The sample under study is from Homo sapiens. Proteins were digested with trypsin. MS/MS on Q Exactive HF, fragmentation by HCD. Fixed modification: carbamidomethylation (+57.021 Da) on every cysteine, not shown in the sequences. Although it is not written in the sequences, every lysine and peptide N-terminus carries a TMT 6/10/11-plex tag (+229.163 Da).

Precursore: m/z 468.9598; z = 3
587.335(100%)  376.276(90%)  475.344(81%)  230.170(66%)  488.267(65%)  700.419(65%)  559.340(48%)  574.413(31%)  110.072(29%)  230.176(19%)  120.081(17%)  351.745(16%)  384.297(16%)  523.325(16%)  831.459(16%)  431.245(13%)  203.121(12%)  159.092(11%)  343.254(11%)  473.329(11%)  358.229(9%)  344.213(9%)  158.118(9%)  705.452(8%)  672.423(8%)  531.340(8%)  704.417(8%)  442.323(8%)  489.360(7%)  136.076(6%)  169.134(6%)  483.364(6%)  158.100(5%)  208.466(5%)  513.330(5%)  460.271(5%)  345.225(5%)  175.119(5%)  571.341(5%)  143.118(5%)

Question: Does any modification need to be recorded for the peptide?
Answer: None.

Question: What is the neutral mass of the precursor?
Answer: First m/z − 1.00728, then × 3: 1403.858 Da.

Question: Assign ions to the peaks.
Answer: 376.276 is y1 +K | 475.344 is y2 +V | 574.413 is y3 +V | 705.452 is y4 +M | 344.213 is b1 +N | 431.245 is b2 +S | 488.267 is b3 +G | 587.335 is b4 +V | 700.419 is b5 +L | 831.459 is b6 +M | 460.271 is a3 | 559.340 is a4 | 672.423 is a5 | 230.170 is whole tag

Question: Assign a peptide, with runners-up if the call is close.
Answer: NSGVLMVVK, probability 99%

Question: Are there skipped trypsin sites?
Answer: No missed sites.

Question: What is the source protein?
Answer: COX assembly mitochondrial protein homolog (CMC1, Q7Z7K0), residues 44 to 52.